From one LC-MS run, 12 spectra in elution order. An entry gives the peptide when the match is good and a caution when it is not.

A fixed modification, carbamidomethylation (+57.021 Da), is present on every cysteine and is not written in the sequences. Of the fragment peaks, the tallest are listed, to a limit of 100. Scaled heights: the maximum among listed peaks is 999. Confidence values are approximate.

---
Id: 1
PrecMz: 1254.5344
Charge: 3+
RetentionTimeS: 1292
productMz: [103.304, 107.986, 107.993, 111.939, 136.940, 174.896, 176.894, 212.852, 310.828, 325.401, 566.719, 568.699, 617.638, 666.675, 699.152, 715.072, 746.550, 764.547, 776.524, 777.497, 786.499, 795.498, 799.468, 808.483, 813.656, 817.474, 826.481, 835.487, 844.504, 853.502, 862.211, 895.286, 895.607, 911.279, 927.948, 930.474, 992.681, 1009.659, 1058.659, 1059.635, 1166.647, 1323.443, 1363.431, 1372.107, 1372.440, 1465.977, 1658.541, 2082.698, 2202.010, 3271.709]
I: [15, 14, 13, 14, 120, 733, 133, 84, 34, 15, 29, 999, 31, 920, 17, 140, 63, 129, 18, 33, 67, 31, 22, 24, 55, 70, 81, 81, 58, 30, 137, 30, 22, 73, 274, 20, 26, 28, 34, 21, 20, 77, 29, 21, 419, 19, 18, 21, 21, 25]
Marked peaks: no assignments
Suggested sequence: none found

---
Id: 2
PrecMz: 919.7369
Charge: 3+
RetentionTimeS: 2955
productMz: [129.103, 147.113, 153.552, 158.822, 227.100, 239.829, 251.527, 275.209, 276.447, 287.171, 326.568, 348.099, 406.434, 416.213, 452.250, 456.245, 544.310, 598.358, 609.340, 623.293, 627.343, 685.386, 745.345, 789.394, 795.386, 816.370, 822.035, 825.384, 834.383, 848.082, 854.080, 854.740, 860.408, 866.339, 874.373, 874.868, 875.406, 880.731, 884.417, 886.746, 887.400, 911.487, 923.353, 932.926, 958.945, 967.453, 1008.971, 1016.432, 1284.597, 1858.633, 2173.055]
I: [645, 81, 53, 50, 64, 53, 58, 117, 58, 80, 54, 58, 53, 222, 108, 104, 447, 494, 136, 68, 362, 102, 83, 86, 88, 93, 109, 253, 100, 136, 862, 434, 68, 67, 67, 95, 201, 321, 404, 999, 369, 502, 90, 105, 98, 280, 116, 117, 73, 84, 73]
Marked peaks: no assignments
Suggested sequence: unidentified

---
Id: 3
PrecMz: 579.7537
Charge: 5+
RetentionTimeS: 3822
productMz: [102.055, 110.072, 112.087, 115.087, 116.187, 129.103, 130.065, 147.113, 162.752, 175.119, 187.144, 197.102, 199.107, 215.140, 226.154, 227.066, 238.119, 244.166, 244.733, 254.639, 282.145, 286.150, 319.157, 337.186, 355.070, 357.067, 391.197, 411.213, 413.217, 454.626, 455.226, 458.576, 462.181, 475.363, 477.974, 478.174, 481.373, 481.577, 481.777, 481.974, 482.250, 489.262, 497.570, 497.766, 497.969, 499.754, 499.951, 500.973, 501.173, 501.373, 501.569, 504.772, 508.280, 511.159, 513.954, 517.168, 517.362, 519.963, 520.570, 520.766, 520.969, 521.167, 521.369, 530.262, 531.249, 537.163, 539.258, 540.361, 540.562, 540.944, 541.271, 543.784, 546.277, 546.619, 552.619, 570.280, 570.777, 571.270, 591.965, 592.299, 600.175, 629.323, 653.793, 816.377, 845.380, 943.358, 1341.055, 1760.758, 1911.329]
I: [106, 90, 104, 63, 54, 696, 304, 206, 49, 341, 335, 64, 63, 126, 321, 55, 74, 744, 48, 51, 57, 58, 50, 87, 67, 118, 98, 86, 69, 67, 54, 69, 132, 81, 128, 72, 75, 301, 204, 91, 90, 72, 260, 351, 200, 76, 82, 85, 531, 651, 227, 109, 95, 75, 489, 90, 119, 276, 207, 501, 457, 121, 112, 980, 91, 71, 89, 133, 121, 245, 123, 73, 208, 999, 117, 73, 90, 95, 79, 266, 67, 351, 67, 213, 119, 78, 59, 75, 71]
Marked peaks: no assignments
Suggested sequence: no peptide assigned

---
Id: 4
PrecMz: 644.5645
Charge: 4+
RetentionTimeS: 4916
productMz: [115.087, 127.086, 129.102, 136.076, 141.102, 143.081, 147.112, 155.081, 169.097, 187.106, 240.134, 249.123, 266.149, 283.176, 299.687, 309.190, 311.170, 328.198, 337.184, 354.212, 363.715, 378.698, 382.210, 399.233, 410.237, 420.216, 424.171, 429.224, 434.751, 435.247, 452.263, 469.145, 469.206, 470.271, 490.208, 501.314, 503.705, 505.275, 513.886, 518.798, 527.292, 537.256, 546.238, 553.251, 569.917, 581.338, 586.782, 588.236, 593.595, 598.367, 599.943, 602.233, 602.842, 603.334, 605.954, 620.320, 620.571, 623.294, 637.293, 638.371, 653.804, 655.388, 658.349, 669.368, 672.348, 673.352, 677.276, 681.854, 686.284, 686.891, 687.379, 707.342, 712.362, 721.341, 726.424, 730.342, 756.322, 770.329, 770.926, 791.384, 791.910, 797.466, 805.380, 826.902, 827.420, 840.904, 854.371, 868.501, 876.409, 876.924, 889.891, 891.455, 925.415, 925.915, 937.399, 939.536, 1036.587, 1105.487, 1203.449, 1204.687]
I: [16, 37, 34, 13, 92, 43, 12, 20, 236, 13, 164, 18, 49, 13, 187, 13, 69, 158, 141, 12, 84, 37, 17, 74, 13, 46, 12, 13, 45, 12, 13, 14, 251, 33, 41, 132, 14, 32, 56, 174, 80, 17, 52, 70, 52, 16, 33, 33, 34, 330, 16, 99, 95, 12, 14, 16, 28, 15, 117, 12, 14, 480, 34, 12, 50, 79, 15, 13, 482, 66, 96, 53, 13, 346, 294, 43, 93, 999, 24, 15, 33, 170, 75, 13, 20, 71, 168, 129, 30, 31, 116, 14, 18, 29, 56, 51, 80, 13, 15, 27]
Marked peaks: no assignments
Suggested sequence: no confident match

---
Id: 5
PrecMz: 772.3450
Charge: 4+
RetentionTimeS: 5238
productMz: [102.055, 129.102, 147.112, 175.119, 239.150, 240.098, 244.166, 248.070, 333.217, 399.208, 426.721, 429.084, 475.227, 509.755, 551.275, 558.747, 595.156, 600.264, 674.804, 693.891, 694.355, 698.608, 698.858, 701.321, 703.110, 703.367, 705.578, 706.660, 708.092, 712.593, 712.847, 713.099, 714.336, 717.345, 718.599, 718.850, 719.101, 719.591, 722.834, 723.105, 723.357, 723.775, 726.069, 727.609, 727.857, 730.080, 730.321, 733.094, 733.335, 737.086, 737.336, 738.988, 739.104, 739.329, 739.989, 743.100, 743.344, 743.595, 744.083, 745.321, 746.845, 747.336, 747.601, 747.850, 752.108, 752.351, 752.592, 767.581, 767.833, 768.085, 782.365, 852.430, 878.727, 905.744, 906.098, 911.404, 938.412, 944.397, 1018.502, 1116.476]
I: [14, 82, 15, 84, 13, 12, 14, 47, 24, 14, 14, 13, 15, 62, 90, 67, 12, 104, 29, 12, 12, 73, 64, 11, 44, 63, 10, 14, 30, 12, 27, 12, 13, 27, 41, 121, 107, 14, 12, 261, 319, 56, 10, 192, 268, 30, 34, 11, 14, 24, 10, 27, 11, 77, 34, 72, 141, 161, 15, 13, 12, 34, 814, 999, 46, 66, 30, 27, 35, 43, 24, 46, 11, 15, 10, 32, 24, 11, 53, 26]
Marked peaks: no assignments
Suggested sequence: unknown

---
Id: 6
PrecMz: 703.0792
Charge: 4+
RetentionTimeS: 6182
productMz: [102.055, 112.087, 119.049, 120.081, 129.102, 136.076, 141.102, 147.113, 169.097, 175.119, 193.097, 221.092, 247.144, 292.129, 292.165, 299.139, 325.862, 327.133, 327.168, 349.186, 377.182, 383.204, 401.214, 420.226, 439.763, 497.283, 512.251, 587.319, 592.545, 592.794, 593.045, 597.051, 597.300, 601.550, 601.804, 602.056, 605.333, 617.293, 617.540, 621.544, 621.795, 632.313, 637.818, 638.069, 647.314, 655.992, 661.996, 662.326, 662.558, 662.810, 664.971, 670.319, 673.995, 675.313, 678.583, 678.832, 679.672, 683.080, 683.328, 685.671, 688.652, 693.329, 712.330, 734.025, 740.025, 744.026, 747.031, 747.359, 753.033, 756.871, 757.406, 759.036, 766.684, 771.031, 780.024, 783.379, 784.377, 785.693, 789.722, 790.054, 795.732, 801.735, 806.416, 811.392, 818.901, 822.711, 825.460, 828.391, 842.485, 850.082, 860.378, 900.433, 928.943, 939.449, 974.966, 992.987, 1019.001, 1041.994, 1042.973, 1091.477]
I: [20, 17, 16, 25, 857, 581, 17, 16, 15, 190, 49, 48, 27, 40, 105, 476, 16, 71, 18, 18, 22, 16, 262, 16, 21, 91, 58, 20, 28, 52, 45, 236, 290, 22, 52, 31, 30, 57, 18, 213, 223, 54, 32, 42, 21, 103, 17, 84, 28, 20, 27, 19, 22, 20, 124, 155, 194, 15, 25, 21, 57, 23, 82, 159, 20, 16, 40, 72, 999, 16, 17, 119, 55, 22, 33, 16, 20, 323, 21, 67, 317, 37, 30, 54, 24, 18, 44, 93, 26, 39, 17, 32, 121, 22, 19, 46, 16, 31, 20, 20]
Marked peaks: 175.119 -> y1+; 401.214 -> y3+; 664.971 -> y17+++; 688.652 -> y18+++; 712.330 -> y19+++; 766.684 -> y20+++; 785.693 -> y21+++; 828.391 -> y22+++; 621.544 -> y22++++; 327.133 -> b2+; 512.251 -> b4+; 675.313 -> b5+; 383.204 -> y3-H2O+; 693.329 -> y12-H3PO4++; 1019.001 -> y19-H3PO4++; 747.359 -> b14-NH3++; 299.139 -> a2+; 647.314 -> a5+; 678.583 -> prec-H3PO4++++; 292.129 -> int GYA; 349.186 -> int YKG; 420.226 -> int KGYA; 102.055 -> immonium E; 112.087 -> immonium R-NH3; 120.081 -> immonium F; 136.076 -> immonium Y; 621.795 -> y22++++ 13C; 678.832 -> prec-H3PO4++++ 13C
Suggested sequence: YYKGYAAGAQPRPSANRENFS(ph)PER
Chance of being right: 85%
Elemental formula: C120H178N37O40P

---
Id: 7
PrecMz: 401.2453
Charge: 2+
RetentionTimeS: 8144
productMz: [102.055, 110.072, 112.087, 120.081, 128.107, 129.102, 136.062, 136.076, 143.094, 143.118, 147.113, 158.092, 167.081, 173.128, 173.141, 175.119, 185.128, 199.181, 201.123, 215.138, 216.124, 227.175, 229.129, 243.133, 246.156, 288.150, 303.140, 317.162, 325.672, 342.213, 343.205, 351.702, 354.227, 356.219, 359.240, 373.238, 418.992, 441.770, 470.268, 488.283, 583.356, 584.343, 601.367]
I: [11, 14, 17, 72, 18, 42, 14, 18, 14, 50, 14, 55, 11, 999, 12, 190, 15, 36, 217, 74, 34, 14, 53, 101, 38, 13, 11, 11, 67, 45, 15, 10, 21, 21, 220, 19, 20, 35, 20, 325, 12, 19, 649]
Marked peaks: 175.119 -> y1+; 246.156 -> y2+; 359.240 -> y3+; 488.283 -> y4+; 601.367 -> y5+; 201.123 -> b2+; 158.092 -> y1-NH3+; 229.129 -> y2-NH3+; 342.213 -> y3-NH3+; 470.268 -> y4-H2O+; 583.356 -> y5-H2O+; 584.343 -> y5-NH3+; 173.128 -> a2+; 185.128 -> int LA; 199.181 -> int LL-CO; 215.138 -> int LE-CO; 227.175 -> int LL; 243.133 -> int LE; 356.219 -> int LLE; 102.055 -> immonium E; 112.087 -> immonium R-NH3
Suggested sequence: SLLELAR
Chance of being right: 95%
Elemental formula: C35H64N10O11; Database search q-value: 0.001

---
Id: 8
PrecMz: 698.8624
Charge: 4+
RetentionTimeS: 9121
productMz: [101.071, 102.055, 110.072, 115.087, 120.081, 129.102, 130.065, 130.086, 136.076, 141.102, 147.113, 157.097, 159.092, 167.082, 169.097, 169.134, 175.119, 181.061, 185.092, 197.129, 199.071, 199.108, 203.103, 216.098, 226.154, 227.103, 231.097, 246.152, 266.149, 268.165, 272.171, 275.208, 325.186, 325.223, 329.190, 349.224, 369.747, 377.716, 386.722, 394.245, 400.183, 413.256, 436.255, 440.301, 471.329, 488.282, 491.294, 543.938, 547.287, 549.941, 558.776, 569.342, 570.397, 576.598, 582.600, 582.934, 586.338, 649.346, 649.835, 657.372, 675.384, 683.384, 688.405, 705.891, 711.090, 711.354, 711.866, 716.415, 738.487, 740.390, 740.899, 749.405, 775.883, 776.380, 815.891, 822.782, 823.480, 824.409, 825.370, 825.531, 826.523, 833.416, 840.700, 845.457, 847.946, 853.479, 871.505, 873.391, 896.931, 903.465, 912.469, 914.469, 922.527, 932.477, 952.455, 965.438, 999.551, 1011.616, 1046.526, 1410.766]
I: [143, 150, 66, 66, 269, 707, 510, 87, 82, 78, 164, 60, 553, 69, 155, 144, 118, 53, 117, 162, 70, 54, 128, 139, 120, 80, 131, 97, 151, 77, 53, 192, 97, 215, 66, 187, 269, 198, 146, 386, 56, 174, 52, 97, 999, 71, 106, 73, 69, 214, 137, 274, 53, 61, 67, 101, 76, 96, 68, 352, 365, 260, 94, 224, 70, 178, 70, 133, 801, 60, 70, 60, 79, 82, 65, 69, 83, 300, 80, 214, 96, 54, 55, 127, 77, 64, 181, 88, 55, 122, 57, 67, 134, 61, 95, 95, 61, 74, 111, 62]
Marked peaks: no assignments
Suggested sequence: unknown

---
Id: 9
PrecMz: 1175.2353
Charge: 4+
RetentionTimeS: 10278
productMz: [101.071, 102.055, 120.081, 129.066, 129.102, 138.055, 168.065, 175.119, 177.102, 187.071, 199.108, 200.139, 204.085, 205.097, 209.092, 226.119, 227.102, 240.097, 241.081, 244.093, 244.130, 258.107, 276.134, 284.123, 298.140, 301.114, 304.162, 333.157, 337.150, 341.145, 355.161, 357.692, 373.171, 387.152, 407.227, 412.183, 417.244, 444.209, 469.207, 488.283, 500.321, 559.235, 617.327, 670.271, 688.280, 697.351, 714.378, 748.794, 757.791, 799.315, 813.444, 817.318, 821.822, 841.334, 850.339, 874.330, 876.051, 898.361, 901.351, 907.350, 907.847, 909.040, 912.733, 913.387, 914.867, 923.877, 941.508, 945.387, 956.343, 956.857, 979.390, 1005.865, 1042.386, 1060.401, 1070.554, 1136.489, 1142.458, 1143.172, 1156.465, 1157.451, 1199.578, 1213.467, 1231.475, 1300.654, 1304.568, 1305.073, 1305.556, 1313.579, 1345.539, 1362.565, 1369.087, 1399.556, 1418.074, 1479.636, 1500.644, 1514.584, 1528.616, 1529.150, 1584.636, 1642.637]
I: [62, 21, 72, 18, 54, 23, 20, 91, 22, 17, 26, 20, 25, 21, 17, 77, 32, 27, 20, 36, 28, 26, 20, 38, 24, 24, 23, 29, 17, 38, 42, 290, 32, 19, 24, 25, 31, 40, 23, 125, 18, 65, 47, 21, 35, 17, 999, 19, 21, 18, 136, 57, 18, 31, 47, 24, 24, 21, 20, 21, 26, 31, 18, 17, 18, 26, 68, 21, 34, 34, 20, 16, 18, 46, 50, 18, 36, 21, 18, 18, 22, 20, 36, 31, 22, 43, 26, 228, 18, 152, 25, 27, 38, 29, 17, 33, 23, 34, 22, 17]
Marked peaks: no assignments
Suggested sequence: unassigned

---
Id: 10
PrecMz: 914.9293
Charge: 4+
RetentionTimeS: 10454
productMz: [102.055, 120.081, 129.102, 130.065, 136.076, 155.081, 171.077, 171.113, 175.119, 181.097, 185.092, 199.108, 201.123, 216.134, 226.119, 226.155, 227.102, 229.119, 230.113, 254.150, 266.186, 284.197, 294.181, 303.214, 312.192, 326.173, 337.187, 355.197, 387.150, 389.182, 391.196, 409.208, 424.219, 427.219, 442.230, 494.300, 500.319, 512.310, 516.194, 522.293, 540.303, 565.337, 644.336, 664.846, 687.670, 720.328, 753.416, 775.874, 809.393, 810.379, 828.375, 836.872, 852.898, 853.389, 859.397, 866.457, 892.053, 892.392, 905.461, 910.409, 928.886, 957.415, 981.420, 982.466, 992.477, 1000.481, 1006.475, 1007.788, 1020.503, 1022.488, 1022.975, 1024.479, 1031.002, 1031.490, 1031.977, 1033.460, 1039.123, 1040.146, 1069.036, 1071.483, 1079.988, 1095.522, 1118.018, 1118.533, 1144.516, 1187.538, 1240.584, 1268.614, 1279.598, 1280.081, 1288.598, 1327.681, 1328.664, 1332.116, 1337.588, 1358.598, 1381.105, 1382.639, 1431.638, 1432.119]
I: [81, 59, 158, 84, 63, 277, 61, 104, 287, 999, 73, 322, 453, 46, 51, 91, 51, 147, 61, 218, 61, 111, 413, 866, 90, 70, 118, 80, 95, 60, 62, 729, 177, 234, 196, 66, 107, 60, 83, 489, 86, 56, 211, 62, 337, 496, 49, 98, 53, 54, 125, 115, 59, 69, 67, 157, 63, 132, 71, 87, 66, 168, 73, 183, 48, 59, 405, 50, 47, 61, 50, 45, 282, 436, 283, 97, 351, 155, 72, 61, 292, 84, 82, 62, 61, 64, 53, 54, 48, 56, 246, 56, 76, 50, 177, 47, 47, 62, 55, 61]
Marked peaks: no assignments
Suggested sequence: none found

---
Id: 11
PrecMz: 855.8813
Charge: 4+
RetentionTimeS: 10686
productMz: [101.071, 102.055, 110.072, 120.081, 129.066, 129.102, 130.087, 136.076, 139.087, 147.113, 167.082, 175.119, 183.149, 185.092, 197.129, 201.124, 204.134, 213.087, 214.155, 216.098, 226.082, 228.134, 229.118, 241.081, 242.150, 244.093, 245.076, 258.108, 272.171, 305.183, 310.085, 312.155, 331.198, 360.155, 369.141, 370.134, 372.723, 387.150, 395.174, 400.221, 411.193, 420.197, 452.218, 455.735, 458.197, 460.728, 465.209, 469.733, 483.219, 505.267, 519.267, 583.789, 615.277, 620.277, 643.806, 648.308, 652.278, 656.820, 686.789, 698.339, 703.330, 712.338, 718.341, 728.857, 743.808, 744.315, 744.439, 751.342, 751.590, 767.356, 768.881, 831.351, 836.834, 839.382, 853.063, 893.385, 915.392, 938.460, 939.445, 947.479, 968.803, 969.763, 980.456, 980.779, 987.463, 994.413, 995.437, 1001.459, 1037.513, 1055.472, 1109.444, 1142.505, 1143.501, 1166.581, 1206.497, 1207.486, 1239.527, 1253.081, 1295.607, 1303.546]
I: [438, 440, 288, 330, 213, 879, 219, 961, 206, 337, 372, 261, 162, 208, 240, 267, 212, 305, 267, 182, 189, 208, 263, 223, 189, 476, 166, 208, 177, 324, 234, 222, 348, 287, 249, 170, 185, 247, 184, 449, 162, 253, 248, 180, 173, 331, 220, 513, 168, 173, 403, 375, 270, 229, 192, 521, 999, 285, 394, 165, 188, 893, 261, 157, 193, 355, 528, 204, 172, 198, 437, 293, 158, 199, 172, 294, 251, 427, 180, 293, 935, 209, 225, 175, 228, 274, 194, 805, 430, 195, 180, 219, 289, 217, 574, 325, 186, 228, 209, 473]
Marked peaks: no assignments
Suggested sequence: unassigned

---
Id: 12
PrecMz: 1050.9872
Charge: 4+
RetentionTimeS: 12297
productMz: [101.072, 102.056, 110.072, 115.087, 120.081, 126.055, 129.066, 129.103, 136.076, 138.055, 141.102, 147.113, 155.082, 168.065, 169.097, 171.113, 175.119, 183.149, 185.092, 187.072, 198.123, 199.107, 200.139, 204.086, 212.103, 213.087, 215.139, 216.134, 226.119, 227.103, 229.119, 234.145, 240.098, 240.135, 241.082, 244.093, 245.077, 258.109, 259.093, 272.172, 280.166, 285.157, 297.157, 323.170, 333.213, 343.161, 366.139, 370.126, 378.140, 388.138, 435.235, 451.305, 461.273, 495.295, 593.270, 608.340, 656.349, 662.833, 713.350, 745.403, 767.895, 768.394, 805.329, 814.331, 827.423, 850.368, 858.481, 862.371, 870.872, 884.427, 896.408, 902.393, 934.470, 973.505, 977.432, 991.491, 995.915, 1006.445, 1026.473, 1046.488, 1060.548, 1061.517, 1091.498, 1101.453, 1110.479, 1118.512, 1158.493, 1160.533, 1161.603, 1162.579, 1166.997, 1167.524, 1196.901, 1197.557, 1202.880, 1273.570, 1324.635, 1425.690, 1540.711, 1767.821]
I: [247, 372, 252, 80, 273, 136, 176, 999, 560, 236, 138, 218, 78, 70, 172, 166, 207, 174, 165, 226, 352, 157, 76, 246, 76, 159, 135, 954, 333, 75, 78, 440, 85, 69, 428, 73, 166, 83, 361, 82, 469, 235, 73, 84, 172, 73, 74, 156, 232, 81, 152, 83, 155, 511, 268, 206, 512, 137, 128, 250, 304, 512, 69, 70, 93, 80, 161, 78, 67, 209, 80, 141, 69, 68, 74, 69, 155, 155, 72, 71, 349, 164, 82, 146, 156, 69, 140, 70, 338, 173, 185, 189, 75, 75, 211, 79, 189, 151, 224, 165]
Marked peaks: no assignments
Suggested sequence: no reliable match

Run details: Species: Homo sapiens. Phosphoproteomics of human multiple myeloma cell lines to study RAS-related signaling. Here two lines, MM.1S and AMO-1, are profiled in three biological replicates each, label-free. The protease here was trypsin. Note that the data were acquired on Q Exactive Plus with HCD fragmentation.